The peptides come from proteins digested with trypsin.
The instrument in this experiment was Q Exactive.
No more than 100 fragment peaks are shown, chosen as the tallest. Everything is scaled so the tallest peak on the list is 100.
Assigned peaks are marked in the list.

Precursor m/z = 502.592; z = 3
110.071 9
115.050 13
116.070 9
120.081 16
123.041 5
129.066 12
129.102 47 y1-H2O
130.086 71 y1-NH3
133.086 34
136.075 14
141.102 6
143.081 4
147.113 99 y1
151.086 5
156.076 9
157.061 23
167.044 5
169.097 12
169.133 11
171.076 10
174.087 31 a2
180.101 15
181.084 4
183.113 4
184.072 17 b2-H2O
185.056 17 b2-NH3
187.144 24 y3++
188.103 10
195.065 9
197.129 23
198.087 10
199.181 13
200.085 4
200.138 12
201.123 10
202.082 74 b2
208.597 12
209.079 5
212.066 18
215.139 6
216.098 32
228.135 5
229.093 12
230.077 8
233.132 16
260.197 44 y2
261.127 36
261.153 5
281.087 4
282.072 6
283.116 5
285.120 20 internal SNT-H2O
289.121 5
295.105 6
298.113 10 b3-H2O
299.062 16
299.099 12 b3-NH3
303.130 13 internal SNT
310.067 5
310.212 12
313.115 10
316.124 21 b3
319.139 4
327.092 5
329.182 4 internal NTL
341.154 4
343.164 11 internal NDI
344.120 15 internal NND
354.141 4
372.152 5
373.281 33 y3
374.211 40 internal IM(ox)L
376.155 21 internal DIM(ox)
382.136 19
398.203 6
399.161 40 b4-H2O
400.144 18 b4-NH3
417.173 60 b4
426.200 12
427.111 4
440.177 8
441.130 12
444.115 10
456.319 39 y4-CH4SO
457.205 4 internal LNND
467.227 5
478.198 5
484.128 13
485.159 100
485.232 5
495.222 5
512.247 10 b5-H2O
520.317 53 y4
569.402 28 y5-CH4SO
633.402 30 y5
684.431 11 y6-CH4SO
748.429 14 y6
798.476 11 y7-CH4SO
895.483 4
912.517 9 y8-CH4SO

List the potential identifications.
{"NSNTLNNDIM(ox)LIK": 0.99}

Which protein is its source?
Serine protease 1 (PRSS1, P00760, Bos taurus), residues 100 to 112.

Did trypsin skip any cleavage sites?
Zero.